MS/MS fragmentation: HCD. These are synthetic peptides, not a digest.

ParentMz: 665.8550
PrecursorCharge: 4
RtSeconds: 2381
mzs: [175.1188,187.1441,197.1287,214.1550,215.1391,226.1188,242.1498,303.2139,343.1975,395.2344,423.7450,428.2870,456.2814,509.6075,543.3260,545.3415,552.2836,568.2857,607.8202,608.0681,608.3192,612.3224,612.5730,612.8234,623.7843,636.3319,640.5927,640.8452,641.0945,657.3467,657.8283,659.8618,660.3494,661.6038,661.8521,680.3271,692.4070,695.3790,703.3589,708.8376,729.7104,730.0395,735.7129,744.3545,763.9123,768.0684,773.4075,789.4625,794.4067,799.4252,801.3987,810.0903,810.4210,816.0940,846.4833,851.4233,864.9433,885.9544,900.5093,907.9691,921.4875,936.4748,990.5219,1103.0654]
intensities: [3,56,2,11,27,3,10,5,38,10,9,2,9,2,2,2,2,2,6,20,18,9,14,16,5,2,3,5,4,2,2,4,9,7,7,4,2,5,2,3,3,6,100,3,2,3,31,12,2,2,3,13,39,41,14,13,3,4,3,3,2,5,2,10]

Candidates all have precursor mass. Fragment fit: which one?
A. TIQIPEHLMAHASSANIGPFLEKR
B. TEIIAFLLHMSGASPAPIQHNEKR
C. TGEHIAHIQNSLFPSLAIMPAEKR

Final answer: A, TIQIPEHLMAHASSANIGPFLEKR.

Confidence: 0.99
Peaks accounted for: y1 = 175.1188; y2 = 303.2139; y4 = 545.3415; y5 = 692.4070; y6 = 789.4625; y6^2 = 395.2344; y7 = 846.4833; y7^2 = 423.7450; y12^2 = 659.8618; y13^2 = 695.3790; y14^2 = 763.9123; y14^3 = 509.6075; y15^2 = 799.4252; y16^2 = 864.9433; y17^2 = 921.4875; y18^3 = 660.3494; y19^3 = 703.3589; y20^2 = 1103.0654; y20^3 = 735.7129; y21^3 = 773.4075; y22^3 = 816.0940; y22^4 = 612.3224; y23^4 = 640.5927; b2 = 215.1391; b3 = 343.1975; b4 = 456.2814; b11^2 = 636.3319; b15^2 = 794.4067; b16^2 = 851.4233; b17^2 = 907.9691; b18^2 = 936.4748; b2-H2O = 197.1287; a2 = 187.1441; a4 = 428.2870; parent-NH3^4 = 661.6038; internal IQ-CO = 214.1550; internal IQ = 242.1498; y22^4 M+1 = 612.5730; y22^4 M+2 = 612.8234; y23^4 M+1 = 640.8452; y23^4 M+2 = 641.0945; parent-NH3^4 M+1 = 661.8521